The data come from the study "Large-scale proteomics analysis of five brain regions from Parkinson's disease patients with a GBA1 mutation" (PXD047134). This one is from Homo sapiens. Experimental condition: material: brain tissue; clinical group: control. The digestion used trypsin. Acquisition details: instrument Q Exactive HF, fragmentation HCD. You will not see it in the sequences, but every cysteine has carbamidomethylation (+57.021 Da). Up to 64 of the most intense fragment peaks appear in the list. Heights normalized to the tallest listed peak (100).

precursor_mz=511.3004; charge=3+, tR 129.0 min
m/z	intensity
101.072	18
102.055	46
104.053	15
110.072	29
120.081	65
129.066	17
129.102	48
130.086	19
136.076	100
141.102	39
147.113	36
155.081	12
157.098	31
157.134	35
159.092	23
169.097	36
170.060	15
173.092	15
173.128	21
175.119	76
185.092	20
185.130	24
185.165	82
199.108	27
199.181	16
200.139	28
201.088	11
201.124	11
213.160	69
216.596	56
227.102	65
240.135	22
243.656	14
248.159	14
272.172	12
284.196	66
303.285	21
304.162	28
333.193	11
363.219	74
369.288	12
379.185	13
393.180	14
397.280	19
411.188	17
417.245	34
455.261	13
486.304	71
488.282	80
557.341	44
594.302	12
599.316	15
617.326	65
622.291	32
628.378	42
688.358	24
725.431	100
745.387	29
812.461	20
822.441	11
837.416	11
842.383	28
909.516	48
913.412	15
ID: VLALPEPSPAAPTLR 99%
Formula: C70H118N18O20; Calculated monoisotopic mass: 1530.8770 Da; Cleavages seen: 10 of 14; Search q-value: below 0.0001; Observed mass: 1530.879 Da; Residues the ladder does not order: V1-L2, P5-E6, P12-L14
Assigned peaks:
mz,ion
102.055,imm. E
175.119,y1
185.165,a2
213.160,b2
240.135,internal PAA
243.656,y4++
284.196,b3
363.219,y7++
369.288,a4
397.280,b4
411.188,internal PEPS
455.261,y9++
486.304,y4
557.341,y5
628.378,y6
725.431,y7
812.461,y8
909.516,y9